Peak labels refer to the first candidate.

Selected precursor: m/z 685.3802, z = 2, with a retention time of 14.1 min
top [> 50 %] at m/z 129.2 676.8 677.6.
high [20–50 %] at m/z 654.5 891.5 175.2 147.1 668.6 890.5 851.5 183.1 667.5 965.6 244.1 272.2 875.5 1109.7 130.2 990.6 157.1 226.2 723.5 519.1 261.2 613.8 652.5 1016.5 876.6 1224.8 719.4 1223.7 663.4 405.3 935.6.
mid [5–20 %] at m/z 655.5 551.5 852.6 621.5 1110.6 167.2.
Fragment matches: y1 (147.1), y2 (261.2), y4 (405.3), y9 (890.5), b5 (551.5), b6 (652.5), b7 (723.5), b8 (851.5), b9 (965.6), b11 (1109.7), b12 (1223.7), a1 (129.2), a2 (226.2), precursor-H2O++ (676.8), b8 M+1 (852.6), b11 M+1 (1110.6)
Suggested sequence: RPLLATAQNSGNK (very high)
Chemical formula: C57H100N20O19; Calculated mass: 1368.7474 Da

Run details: Sample origin: Exaiptasia diaphana. The sample: material: host tissue fraction (symbionts removed). enzyme=trypsin. Spectra from Orbitrap Fusion Lumos, fragmentation method HCD. Expect fragment mass errors of up to 0.5 m/z.